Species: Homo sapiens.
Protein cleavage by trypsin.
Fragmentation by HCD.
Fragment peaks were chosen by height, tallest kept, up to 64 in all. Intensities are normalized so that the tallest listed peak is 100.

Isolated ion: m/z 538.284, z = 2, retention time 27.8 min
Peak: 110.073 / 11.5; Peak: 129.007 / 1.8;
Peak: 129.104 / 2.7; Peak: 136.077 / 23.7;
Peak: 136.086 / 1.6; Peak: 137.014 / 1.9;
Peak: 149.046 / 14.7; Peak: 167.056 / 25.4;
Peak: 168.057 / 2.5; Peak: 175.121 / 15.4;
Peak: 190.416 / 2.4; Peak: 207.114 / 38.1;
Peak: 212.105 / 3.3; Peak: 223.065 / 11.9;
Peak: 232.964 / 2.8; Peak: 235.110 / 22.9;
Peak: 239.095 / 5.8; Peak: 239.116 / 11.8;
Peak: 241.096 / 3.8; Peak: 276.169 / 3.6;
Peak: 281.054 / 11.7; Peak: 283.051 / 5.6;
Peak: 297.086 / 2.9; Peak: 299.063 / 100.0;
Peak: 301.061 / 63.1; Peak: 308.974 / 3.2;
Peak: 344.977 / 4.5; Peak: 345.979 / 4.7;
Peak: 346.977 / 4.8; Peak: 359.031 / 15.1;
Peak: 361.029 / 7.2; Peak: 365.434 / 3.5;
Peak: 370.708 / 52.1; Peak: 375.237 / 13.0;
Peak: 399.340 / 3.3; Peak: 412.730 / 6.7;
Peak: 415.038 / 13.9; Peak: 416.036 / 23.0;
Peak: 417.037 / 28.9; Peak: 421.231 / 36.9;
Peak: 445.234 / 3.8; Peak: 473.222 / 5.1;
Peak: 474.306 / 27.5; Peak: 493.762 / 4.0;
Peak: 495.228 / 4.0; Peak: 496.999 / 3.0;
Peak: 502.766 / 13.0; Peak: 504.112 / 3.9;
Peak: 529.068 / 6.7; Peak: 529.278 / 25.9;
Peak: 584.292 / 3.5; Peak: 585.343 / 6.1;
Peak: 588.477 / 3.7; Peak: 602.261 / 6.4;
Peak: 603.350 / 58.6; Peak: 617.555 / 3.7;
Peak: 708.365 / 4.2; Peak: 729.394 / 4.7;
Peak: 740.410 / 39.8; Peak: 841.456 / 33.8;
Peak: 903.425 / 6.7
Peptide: AYTHQ(+0.98)VVTR
How sure: 99%
Molecular formula: C47H74N14O15; Calculated mass: 1074.5458 Da; Intensity explained: 51%; Neutral mass: 1074.553 Da
Fragment annotation: y5 603.35, y6^2 370.71, y6 740.41, a2 207.11, y7^2 421.23, y7 841.46, y4 474.31, prec-H2O^2 529.28, Imm-Y 136.08, b2 235.11, y1 175.12, y3 375.24, y8^2 502.77, int TH 239.12, Imm-H 110.07, b5 602.26, y5-H2O 585.34, b4 473.22, y8-H2O^2 493.76, y2 276.17